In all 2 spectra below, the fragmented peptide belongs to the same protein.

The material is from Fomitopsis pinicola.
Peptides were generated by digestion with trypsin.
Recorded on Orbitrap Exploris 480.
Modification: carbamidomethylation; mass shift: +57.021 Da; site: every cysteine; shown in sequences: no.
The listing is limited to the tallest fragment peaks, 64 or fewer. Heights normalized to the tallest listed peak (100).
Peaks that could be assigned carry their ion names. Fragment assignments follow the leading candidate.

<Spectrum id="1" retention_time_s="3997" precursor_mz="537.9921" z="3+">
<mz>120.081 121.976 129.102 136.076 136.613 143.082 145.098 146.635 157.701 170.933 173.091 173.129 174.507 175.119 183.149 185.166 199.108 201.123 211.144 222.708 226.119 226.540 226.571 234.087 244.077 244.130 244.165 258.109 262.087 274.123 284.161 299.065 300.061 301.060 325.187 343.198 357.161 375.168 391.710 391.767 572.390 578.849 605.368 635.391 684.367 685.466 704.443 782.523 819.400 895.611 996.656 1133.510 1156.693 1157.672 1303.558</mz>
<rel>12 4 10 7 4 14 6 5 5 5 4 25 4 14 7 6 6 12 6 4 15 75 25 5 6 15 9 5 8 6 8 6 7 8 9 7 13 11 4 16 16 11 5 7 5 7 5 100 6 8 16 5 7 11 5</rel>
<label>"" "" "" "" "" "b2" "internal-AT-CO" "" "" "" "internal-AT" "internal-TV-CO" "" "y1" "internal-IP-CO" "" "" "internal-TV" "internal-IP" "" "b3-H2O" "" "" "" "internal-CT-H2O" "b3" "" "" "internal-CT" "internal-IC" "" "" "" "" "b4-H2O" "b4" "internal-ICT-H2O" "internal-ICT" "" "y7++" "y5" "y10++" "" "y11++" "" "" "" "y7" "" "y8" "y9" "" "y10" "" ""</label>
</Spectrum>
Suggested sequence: AATVICTIPLGVLKR
Confidence: 0.99

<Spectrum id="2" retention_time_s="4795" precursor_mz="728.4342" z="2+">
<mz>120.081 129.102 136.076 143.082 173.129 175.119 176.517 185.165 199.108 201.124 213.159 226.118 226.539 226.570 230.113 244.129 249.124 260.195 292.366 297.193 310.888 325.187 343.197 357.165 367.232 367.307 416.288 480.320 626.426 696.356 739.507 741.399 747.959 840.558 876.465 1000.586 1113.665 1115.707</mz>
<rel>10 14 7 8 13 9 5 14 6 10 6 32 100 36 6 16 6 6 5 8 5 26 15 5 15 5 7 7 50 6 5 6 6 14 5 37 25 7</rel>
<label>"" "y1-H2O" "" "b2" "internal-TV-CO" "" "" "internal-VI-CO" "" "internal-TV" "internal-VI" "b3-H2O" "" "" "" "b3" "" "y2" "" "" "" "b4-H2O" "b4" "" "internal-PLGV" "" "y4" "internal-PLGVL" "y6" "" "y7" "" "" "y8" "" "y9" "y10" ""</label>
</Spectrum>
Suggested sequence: AATVICTIPLGVLK
Confidence: 0.99

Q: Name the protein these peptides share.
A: Amine oxidase domain-containing protein (FOMPIDRAFT_1046867, S8EE94, Fomitopsis schrenkii).

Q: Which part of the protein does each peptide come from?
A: AATVICTIPLGVLK (240-253), AATVICTIPLGVLKR (240-254).

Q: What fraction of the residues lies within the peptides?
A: Coverage: 15 of 467 residues, 3%.